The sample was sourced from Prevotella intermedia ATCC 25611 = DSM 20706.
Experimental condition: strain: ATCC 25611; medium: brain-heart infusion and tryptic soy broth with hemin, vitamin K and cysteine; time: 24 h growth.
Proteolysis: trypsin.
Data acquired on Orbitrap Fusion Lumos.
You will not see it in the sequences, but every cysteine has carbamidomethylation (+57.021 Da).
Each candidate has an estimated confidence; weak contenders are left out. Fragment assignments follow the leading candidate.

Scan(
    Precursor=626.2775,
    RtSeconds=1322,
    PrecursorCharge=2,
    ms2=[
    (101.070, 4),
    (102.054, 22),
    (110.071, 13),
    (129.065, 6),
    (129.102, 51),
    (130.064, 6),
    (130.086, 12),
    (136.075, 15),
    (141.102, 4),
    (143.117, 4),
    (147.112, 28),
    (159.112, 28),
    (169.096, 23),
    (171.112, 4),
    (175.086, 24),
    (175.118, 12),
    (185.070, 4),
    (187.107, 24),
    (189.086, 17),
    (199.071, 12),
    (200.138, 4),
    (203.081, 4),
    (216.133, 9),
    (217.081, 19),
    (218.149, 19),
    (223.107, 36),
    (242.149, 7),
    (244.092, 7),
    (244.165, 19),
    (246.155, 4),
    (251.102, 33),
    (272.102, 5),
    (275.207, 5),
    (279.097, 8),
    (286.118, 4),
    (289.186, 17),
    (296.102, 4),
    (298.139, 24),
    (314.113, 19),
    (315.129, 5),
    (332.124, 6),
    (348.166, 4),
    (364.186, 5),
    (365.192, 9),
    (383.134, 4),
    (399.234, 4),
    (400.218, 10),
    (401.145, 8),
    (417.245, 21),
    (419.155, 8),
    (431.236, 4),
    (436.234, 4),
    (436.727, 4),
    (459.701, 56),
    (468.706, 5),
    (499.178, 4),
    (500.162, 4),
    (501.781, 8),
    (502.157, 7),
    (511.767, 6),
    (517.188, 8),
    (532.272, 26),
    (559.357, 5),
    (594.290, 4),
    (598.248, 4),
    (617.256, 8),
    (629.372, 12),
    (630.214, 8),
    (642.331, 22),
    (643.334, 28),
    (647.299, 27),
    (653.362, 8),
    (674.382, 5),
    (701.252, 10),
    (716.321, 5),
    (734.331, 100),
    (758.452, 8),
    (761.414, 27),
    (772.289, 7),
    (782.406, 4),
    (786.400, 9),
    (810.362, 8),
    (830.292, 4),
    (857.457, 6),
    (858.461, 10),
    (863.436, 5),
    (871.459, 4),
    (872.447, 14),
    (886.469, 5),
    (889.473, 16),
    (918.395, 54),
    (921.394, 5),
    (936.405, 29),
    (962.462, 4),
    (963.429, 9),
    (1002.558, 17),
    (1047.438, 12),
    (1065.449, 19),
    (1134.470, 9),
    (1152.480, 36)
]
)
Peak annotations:
147.112 → y1 +K
218.149 → y2 +A
289.186 → y3 +A
417.245 → y4 +Q
532.272 → y5 +D
647.299 → y6 +D
734.331 → y7 +S
936.405 → y8 +W[+15.9949]
468.706 → y8++
1065.449 → y9 +E
1152.480 → y10 +S
187.107 → b2 +VS
129.102 → y1-H2O
130.086 → y1-NH3
200.138 → y2-H2O
399.234 → y4-H2O
400.218 → y4-NH3
716.321 → y7-H2O
918.395 → y8-H2O
459.701 → y8-H2O++
1047.438 → y9-H2O
1134.470 → y10-H2O
169.096 → b2-H2O
298.139 → b3-H2O
159.112 → a2
189.086 → SE-CO internal
199.071 → SE-H2O internal
217.081 → SE internal
244.092 → DQ internal
314.113 → EW[+15.9949]-H2O internal
315.129 → DQA internal
332.124 → EW[+15.9949] internal
401.145 → SEW[+15.9949]-H2O internal
419.155 → SEW[+15.9949] internal
101.070 → Q immonium
102.054 → E immonium
Matches:
  VSEW[+15.9949]SDDQAAK | 90%
Monoisotopic mass: 1250.5415 Da | Bonds covered: 10 of 10 | Protein: Small ribosomal subunit protein uS13 (rpsM, A0A2M8TIW9) | Organism: Prevotella intermedia | Neutral mass: 1250.540 Da